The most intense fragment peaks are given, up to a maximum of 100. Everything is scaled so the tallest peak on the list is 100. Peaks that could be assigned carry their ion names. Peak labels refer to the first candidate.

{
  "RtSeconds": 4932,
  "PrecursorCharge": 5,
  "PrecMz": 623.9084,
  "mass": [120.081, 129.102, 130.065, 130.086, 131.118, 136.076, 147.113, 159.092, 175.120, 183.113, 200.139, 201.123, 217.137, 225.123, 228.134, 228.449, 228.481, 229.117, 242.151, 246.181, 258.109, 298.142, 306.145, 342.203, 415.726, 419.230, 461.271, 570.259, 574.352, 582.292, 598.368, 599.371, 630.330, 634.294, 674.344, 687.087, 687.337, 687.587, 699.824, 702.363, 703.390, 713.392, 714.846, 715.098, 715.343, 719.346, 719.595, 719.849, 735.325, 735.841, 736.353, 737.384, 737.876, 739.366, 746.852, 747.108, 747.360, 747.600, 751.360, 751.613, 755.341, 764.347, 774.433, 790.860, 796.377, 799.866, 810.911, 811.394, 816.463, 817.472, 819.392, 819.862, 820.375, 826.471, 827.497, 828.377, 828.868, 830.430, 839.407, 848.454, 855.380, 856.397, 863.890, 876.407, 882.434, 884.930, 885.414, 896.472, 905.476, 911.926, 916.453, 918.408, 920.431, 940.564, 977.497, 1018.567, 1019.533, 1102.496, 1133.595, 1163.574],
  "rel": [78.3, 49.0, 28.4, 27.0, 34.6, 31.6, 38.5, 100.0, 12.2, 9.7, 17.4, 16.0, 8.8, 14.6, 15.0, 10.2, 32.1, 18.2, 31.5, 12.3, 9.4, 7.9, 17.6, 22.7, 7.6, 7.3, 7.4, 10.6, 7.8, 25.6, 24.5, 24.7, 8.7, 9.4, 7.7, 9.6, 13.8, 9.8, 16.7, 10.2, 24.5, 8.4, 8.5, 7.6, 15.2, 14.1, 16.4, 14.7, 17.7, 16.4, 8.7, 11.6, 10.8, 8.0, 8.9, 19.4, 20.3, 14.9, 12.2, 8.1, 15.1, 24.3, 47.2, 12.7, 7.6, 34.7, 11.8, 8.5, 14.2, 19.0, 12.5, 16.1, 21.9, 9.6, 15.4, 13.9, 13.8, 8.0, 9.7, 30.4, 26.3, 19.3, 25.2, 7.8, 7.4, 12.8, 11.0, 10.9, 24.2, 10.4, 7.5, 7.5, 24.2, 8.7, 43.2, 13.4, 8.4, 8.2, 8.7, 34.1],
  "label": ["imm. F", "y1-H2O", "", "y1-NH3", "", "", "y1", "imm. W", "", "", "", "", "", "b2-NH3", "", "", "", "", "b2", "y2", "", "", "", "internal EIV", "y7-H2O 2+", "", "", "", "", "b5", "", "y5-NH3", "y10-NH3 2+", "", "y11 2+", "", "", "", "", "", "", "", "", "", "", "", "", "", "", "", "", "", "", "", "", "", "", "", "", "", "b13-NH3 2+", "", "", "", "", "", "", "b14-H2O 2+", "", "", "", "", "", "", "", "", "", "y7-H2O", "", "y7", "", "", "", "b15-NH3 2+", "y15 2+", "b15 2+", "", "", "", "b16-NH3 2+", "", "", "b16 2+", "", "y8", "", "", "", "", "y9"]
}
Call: IQEPNRENSFHSSIEAIWEECKEIVK
Est. probability: 90%
Modifications: none | Formula: C136H211N37O45S | Bond coverage: 10 of 25 | Protein: Kinesin-like protein KIF20B (KIF20B, Q96Q89) | Order not shown by the fragments: I1-Q2, E3-N5, R6-H11, S12-E15, E20-I24

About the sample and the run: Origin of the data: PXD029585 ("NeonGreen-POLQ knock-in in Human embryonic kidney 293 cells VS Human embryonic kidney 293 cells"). The material is from Homo sapiens. The sample: strain: HEK-293T; material: nuclear extract; extract: mNeonGreen-Trap immunoprecipitation. Digestion was done with trypsin. Instrument = Orbitrap Exploris 480; fragmentation = HCD.